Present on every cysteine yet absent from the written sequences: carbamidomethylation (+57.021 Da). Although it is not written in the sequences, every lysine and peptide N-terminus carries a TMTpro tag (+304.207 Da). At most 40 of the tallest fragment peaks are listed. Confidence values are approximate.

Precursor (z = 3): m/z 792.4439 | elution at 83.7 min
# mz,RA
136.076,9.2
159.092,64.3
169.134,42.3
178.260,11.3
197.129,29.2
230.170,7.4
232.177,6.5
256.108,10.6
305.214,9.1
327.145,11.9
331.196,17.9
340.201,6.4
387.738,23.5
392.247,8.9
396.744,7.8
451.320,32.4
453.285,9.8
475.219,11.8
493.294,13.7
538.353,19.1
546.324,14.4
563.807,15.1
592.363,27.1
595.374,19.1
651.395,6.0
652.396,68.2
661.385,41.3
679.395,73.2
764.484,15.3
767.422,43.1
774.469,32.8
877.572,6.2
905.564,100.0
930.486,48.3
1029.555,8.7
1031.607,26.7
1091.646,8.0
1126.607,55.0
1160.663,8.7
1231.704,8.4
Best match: STVSLIWSAPVYDGGSK
Match probability: 99%
Modifications: only the fixed ones | Chemical formula: C96[13C]14H173N21[15N]4O32 | Explained intensity: 82% | Cleavages seen: 14 of 16 | From protein: Titin (Ttn, A2ASS6) | Residues: 30742-30758 | Species: Mus musculus | Order not shown by the fragments: S8-A9
Peak identities:
136.08 → imm(Y)
159.09 → imm(W)
169.13 → PV-CO internal
197.13 → PV internal
305.21 → cleaved tag
392.25 → b1
451.32 → y1
475.22 → PVYD internal
493.29 → b2
538.35 → y2
563.81 → y8^2+
592.36 → b3
595.37 → y3
652.40 → y4
661.39 → b4-H2O
679.40 → b4
767.42 → y5
774.47 → b5-H2O
877.57 → a6
905.56 → b6
930.49 → y6
1029.56 → y7
1091.65 → b7
1126.61 → y8
1160.66 → b8-H2O
1231.70 → b9-H2O

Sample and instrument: The sample comes from Mus musculus. Conditions of this sample: material: heart. Cleaved with trypsin. Instrument: Orbitrap Fusion Lumos; fragmentation: HCD.